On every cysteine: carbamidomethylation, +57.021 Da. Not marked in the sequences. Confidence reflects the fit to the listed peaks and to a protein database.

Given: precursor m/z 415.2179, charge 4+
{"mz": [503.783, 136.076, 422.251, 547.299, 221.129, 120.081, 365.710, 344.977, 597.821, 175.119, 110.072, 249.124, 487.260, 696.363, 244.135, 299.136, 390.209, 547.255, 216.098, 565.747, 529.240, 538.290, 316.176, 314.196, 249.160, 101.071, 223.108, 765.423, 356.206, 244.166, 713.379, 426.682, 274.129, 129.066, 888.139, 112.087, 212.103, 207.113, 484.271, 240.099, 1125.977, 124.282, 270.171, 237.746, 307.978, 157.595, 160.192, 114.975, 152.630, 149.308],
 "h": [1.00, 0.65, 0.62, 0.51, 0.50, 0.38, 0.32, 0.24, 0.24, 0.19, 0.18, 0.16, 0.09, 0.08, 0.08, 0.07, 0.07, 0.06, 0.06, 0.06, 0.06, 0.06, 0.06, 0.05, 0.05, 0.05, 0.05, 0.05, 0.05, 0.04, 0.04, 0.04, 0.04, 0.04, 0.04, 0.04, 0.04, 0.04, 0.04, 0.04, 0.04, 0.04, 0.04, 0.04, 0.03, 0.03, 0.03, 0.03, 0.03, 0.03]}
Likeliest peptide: TFSQTSYLVYHRR
P(correct): 0.99
PTMs: none | Chemical formula: C75H112N22O21 | Calculated monoisotopic mass: 1656.8372 Da | Explained intensity: 77% | Protein: Zinc finger protein 845 (ZNF845, Q96IR2) | Residues: 335-347 | Observed mass: 1656.842 Da
Explained peaks: 503.783 = y(7) 2+; 136.076 = Imm-Y; 422.251 = y(6) 2+; 547.299 = y(8) 2+; 221.129 = a(2); 120.081 = Imm-F; 365.710 = y(5) 2+; 597.821 = y(9) 2+; 175.119 = y(1); 110.072 = Imm-H; 249.124 = b(2); 696.363 = y(11)-H2O 2+; 547.255 = b(5)-H2O; 216.098 = internal SQ; 538.290 = y(8)-H2O 2+; 316.176 = y(4) 2+; 314.196 = y(2)-NH3; 101.071 = Imm-Q; 713.379 = y(5)-NH3; 112.087 = Imm-R-NH3

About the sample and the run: The sample is from Homo sapiens. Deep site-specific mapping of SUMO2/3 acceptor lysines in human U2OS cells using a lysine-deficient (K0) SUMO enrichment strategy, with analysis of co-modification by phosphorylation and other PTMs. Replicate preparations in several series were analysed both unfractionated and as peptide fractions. Recorded for this sample: strain: U2OS; material: cells; method: Q Exactive HF; fraction: F6. Proteins were proteolysed with trypsin. MS2 fragmentation method: HCD.